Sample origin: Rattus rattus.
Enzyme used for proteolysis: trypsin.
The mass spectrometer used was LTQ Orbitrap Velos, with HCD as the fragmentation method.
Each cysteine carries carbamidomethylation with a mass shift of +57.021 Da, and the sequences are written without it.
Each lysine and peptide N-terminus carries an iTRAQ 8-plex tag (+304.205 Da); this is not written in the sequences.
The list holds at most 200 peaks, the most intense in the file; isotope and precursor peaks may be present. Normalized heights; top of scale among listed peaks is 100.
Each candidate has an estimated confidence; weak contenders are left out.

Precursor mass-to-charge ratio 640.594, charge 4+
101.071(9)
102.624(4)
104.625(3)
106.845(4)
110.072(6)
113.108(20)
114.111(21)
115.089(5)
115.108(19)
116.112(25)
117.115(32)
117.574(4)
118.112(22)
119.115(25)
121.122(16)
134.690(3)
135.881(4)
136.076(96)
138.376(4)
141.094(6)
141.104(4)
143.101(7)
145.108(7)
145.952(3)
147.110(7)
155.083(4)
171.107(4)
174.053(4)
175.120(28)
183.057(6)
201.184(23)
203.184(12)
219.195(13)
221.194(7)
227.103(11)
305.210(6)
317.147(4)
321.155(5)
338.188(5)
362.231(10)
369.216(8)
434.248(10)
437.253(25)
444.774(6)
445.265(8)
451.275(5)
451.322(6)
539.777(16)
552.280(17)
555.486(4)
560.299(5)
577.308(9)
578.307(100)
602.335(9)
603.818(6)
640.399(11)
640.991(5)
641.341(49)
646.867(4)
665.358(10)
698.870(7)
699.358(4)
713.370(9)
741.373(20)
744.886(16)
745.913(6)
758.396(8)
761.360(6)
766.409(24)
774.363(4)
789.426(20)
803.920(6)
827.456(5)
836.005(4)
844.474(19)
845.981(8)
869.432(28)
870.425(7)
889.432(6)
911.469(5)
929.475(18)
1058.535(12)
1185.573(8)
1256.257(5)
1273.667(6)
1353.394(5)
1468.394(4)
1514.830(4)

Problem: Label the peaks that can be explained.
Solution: y1 at 175.120, y2 at 338.188, y3 at 437.253, y4 at 552.280, y5 at 665.358, y6 at 766.409, y7 at 929.475, y8 at 1058.535, y9^2 at 745.913, y10^2 at 789.426, y11^2 at 845.981, b1 at 362.231, b3 at 578.307, b4 at 741.373, b5 at 869.432, y2-NH3 at 321.155, y7-H2O at 911.469, b2-H2O at 445.265, b3-H2O at 560.299, a4 at 713.370, immonium Q at 101.071, immonium Y at 136.076, cleaved tag at 305.210, reporter ion at 113.108, reporter ion at 114.111, reporter ion at 115.108, reporter ion at 116.112, reporter ion at 117.115, reporter ion at 118.112, reporter ion at 119.115, reporter ion at 121.122, b5+i at 870.425

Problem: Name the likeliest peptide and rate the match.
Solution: GTDYQLSKEYTLDVYR
Assignment confidence: 0.99